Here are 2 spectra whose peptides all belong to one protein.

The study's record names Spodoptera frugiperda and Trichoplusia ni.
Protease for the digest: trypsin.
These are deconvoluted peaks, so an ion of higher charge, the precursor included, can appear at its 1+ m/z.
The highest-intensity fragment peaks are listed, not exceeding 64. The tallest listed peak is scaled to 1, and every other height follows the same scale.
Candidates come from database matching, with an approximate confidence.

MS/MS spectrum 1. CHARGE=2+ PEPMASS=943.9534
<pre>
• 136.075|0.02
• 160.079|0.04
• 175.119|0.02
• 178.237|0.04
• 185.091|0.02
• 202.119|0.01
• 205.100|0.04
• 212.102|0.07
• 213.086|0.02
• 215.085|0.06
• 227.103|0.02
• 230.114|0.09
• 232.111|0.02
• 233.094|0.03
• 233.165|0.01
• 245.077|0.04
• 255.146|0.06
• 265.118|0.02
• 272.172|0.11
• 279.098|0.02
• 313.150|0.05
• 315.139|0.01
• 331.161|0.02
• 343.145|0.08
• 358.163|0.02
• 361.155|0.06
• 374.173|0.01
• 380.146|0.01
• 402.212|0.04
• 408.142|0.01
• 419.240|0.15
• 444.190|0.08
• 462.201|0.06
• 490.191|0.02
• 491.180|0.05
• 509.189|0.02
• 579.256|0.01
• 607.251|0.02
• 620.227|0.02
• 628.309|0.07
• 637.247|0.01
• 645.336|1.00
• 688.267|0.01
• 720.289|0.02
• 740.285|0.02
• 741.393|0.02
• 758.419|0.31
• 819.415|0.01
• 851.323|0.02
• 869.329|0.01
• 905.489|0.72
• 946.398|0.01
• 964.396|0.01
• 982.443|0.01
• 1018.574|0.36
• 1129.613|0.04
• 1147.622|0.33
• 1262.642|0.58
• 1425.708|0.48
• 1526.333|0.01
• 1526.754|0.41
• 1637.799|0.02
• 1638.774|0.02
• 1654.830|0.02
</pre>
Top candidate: MTQTYDEIFLPEFPR, probability 0.99
Ion assignments: 645.34 y(5); 905.49 y(7); 1262.64 y(10); 1425.71 y(11); 1526.75 y(12); 1018.57 y(8); 1147.62 y(9); 758.42 y(6); 419.24 y(3); 272.17 y(2); 230.11 int. TQ; 343.15 b(3)-H2O; 444.19 b(4)-H2O; 628.31 y(5)-NH3; 212.10 int. TQ-H2O; 215.09 b(2)-H2O; 255.15 y(2)-NH3; 462.20 b(4); 361.16 b(3); 313.15 int. TQT-H2O; 402.21 y(3)-NH3; 205.10 a(2); 1129.61 y(9)-H2O; 245.08 int. DE; 233.09 b(2); 851.32 b(7)-H2O; 136.08 immonium Y; 607.25 b(5)-H2O; 265.12 int. TY; 1637.80 y(13)-NH3; 331.16 int. TQT; 509.19 int. TYDE; 175.12 y(1); 227.10 int. PE; 740.29 b(6); 741.39 y(6)-NH3; 358.16 int. DEI; 279.10 int. YD; 374.17 int. PEF; 380.15 int. TYD; 202.12 int. TQ-CO; 408.14 int. YDE; 869.33 b(7)

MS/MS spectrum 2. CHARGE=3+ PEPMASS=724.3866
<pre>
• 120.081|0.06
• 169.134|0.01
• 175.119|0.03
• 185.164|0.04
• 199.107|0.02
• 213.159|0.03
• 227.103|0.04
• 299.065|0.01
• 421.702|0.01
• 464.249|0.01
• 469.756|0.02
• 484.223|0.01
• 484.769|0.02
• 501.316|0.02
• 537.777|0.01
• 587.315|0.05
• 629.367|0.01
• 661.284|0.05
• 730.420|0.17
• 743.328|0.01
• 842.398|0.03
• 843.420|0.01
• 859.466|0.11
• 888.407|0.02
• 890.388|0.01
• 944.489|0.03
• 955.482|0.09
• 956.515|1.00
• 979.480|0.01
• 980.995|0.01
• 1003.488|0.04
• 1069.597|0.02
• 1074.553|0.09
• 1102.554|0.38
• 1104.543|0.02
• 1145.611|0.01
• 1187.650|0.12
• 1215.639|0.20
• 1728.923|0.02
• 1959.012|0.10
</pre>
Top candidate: VLDDNRELFIPETQQVVR, probability 0.99
Ion assignments: 956.52 y(8); 1102.55 b(9); 1215.64 b(10); 730.42 y(6); 859.47 y(7); 1959.01 y(16); 955.48 b(8); 1074.55 a(9); 120.08 immonium F; 185.16 a(2); 227.10 int. PE; 175.12 y(1); 213.16 b(2); 842.40 b(7); 1069.60 y(9); 1728.92 y(14); 501.32 y(4); 199.11 int. PE-CO; 469.76 y(8)-H2O^2; 629.37 y(5); 421.70 b(7)^2

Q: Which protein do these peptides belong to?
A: Midasin (LOC113494871, A0A7E5VLK3, Trichoplusia ni).